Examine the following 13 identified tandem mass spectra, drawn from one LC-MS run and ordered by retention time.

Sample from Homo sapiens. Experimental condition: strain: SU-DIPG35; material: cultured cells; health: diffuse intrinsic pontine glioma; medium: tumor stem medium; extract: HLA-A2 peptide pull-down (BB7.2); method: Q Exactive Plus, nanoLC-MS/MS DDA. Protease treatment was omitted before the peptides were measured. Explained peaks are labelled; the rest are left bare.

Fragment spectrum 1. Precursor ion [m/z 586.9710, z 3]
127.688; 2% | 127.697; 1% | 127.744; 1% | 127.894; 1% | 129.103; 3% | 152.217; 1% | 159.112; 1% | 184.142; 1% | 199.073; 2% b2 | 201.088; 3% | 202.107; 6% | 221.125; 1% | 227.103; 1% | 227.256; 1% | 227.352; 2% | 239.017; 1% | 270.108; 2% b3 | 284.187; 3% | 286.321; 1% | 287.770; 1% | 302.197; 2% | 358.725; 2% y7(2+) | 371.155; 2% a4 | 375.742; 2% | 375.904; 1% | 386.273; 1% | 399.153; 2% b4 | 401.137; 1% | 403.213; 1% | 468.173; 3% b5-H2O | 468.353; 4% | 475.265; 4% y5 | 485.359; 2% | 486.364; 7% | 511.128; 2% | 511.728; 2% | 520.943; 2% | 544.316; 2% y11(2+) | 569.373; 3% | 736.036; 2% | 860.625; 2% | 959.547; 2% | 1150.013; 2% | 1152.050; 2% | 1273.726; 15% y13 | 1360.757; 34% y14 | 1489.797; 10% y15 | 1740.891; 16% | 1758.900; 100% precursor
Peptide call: [Gln->pyro-Glu]-QSAESVSKGGEKLGRTAA [0.90]

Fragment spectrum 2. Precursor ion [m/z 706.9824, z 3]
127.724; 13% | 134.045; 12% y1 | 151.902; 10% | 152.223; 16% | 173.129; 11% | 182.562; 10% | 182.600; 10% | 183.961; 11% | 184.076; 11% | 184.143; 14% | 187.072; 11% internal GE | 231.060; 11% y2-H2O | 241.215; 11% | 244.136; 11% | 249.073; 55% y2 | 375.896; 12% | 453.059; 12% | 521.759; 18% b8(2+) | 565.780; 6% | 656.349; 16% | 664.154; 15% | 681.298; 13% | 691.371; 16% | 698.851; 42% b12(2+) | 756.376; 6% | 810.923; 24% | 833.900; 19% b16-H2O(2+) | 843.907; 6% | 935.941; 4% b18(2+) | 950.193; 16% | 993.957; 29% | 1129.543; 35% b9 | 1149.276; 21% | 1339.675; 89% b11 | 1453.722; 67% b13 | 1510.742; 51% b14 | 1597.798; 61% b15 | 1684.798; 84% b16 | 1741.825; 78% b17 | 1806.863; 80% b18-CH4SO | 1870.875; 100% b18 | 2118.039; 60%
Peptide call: RLPRM[Oxidation]QEDSPLGGGSSGEDD [0.99]

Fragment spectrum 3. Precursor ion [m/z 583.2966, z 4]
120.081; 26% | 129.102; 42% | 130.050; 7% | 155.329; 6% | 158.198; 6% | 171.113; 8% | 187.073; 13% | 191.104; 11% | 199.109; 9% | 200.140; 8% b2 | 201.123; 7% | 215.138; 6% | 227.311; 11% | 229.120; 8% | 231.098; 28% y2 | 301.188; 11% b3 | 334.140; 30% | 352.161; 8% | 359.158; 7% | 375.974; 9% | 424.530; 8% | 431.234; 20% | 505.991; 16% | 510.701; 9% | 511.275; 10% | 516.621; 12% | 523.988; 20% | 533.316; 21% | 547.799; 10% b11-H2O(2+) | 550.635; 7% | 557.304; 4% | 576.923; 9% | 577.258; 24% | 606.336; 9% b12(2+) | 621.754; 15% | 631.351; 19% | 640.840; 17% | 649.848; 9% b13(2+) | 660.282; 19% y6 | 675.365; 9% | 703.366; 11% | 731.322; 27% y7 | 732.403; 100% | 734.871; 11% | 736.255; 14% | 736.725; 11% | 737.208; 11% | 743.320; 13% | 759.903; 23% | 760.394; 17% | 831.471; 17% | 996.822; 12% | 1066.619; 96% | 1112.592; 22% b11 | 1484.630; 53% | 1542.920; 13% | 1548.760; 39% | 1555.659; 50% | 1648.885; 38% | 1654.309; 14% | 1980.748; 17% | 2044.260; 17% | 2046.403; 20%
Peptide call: KATPKLDSSPSVSSTLAAKDDPD [0.90]

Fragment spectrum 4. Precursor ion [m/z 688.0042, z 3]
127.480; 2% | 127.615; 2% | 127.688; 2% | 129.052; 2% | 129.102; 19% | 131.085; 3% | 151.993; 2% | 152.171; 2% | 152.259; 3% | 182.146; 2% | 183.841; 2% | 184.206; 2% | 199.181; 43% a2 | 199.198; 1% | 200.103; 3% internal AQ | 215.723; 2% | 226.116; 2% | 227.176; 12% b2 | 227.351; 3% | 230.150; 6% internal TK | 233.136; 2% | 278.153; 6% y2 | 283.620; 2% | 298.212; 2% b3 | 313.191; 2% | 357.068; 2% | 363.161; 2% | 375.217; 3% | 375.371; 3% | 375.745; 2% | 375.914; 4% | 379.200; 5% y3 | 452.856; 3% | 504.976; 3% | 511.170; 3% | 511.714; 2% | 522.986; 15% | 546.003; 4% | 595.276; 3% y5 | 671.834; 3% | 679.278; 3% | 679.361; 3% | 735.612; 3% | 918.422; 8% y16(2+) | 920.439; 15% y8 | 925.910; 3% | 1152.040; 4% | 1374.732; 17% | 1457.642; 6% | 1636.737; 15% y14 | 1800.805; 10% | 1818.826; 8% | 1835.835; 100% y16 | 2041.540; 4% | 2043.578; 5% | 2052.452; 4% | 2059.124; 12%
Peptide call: LIAQDNETEKPIDSETKM [0.90]

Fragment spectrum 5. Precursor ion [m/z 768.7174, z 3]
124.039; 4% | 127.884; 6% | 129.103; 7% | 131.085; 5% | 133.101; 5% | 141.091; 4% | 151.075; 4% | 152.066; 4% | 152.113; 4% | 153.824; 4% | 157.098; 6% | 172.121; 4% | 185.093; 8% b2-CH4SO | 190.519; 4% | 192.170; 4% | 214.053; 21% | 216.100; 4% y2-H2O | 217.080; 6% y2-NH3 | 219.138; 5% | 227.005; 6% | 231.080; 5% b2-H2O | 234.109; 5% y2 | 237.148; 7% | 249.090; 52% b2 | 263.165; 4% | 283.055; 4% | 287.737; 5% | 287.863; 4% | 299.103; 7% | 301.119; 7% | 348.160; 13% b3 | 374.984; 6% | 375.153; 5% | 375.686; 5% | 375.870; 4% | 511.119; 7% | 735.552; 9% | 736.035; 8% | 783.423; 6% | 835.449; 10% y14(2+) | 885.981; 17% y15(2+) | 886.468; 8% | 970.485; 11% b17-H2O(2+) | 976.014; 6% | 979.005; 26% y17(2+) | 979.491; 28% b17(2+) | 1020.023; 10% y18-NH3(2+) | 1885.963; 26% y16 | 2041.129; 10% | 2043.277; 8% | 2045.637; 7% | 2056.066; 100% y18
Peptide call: TM[Oxidation]VADTPENLRLKQQSELQS [0.90]

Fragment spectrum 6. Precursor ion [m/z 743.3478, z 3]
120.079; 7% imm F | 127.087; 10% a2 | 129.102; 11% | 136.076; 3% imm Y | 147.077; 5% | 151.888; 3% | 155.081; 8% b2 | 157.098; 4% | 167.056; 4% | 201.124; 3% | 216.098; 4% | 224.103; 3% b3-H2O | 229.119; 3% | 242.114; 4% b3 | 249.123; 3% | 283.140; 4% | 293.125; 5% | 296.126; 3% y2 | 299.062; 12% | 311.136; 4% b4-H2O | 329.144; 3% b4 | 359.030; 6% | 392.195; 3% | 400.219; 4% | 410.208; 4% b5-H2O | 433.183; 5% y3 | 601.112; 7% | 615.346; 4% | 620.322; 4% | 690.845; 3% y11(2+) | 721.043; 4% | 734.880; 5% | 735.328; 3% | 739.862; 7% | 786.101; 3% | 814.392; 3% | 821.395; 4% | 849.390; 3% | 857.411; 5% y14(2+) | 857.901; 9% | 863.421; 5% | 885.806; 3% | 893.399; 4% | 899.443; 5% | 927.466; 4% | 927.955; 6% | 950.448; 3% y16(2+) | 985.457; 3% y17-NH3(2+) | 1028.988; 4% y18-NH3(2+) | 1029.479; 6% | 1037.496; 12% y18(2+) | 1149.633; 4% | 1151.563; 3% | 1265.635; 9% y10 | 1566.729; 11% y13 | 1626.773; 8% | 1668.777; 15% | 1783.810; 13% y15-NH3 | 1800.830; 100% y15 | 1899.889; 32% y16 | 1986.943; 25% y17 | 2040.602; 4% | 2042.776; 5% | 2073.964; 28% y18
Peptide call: GPSSVSFADDFVRSSKQHYN [0.99]

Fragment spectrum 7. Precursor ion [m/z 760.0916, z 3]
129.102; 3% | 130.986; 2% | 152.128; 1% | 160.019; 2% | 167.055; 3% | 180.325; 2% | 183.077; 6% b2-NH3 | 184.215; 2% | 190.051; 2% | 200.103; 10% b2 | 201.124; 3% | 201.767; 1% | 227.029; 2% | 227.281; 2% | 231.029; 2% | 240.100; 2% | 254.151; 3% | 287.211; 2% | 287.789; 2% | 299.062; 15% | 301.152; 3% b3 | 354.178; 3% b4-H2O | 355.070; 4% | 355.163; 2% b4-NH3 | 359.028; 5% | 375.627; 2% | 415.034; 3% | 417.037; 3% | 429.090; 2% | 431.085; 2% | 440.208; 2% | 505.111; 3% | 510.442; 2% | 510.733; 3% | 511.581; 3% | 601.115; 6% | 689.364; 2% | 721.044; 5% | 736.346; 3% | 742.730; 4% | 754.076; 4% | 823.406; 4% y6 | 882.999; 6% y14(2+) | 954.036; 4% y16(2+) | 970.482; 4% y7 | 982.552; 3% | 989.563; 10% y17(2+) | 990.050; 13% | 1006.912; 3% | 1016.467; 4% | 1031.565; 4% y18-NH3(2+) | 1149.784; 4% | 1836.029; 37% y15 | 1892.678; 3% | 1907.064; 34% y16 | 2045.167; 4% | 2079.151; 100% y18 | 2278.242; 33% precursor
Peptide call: AQTAAATAPRIKKFAIYRWD [0.90]

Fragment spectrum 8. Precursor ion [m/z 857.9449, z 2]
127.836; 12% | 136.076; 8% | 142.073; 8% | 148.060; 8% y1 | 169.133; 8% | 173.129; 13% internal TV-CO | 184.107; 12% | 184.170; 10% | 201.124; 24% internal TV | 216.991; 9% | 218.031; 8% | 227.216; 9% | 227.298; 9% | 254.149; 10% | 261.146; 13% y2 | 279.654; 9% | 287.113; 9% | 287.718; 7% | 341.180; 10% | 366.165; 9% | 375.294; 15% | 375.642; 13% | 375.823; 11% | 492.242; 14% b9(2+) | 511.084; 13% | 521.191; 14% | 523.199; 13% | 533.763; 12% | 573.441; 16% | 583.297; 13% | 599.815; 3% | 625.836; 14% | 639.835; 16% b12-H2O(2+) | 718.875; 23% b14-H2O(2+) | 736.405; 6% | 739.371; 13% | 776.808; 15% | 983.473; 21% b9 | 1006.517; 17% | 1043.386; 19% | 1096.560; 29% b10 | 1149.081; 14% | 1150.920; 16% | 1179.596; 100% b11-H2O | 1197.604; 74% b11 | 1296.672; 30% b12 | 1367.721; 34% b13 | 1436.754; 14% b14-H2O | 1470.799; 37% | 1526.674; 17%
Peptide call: IPRDVDETGITVASLE [0.90]

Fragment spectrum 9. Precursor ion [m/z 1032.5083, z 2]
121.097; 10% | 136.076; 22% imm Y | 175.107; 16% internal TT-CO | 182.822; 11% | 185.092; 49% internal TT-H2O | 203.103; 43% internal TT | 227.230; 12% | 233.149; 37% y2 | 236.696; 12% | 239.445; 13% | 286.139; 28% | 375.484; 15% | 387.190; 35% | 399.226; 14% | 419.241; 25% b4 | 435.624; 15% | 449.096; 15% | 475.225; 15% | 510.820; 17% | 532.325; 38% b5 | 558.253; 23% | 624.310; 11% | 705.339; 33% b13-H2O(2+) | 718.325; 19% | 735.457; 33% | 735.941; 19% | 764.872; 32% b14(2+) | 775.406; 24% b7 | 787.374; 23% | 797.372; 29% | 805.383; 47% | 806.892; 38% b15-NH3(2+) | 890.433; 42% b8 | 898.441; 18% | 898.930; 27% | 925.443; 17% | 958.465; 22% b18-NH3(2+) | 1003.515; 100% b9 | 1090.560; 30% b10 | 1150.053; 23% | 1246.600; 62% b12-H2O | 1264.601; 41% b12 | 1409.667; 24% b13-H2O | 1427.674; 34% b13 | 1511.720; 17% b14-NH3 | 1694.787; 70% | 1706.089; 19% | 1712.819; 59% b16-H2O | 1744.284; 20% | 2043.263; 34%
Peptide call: PAHLLQDDISSSYTTTTTI [0.99]

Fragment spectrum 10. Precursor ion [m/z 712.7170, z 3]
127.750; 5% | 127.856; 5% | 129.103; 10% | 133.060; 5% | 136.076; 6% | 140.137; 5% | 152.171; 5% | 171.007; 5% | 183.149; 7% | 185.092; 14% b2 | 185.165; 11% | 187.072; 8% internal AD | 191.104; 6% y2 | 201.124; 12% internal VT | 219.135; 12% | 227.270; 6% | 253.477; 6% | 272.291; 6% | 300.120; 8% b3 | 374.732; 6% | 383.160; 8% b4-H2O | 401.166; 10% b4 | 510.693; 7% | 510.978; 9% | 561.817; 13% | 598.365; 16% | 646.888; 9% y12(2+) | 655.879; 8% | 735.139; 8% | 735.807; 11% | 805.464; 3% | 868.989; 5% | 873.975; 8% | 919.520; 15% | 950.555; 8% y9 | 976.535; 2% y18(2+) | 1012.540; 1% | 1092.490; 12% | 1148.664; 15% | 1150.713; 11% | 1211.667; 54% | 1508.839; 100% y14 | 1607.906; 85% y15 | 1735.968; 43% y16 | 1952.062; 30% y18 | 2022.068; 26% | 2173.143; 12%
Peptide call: [Acetyl]-AADTQVSETLKRFAGKVTTA [0.90]

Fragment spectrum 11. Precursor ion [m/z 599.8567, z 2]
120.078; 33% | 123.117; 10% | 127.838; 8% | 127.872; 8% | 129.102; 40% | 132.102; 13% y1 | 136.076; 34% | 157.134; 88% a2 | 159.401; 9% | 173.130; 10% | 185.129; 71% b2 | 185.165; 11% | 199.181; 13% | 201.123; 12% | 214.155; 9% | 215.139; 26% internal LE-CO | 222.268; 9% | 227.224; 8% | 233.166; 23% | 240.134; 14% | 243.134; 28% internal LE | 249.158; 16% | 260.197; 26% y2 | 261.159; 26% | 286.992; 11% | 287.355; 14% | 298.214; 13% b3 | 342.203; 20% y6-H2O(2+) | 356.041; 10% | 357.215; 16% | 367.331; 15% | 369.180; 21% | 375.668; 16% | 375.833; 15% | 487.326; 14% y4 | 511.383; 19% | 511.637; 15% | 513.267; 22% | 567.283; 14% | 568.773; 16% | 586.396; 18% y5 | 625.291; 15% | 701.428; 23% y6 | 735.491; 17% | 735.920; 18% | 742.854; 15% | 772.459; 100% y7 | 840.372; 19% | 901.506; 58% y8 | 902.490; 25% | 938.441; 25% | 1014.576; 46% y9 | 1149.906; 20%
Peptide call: ALLEADVNIKL [0.99]

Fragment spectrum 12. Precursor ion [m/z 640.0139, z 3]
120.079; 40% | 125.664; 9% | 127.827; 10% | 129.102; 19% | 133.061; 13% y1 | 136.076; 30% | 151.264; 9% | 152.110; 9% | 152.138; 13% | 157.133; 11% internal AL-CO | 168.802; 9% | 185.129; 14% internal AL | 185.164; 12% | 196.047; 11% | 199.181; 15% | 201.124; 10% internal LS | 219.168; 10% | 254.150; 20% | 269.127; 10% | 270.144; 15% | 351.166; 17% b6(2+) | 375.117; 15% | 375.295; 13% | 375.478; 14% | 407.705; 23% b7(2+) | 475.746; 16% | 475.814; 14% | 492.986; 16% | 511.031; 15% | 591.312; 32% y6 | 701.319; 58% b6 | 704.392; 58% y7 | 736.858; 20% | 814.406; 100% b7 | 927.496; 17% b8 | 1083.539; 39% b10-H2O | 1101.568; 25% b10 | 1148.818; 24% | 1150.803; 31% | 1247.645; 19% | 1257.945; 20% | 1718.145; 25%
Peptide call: RTDEQALLSSILAKTASN [0.90]

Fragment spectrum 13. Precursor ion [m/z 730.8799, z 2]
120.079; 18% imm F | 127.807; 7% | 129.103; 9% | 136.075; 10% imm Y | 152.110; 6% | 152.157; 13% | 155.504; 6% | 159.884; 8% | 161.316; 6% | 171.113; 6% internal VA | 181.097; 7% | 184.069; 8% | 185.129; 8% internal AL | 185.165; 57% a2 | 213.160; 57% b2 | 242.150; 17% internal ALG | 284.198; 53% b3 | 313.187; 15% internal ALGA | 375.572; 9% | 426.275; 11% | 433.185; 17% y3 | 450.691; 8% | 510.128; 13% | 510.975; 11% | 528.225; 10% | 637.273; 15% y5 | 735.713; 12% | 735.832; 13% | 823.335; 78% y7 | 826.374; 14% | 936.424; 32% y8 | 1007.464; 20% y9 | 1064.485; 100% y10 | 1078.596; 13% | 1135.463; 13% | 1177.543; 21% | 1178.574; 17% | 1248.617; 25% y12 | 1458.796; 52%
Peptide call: LVALGAIGEGFHNY [0.99]